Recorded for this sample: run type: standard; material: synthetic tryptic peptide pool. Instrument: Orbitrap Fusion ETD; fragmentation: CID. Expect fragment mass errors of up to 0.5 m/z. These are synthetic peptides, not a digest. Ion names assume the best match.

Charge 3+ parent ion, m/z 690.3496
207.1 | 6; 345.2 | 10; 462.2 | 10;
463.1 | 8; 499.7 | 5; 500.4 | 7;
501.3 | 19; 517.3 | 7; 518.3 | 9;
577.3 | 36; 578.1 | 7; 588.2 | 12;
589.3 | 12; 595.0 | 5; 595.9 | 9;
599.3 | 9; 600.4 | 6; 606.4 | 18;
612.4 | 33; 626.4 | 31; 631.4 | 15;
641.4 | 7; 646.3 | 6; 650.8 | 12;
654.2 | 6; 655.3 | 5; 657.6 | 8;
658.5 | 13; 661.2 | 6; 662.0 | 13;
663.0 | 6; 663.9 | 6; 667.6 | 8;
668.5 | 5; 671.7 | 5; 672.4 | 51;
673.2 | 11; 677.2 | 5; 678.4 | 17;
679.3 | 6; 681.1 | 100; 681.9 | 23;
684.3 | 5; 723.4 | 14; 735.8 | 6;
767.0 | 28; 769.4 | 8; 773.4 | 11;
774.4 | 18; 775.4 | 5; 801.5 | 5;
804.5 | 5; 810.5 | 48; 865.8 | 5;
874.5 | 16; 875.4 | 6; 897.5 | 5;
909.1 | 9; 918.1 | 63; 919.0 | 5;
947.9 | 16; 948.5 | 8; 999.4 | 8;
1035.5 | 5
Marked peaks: 462.2 [y4] | 599.3 [y5] | 769.4 [y7] | 897.5 [y8] | 595.9 [y10^2+] | 631.4 [y11^2+] | 723.4 [y13^2+] | 767.0 [y14^2+] | 810.5 [y15^2+] | 874.5 [y16^2+] | 918.1 [y17^2+] | 612.4 [y17^3+] | 1035.5 [b10] | 650.8 [b12^2+] | 804.5 [b15^2+] | 947.9 [b18^2+] | 909.1 [y17-18^2+] | 207.1 [a2]
Ranked matches:
1. SFSQSSALARHQAVHTADR - 0.99
Modified residues: none
Molecular formula: C86H137N31O29
Backbone bonds with an ion: 13 of 18
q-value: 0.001
Neutral mass: 2068.027 Da
Order taken from the database: S1-F2, A7-L8, A13-V14, T16-D18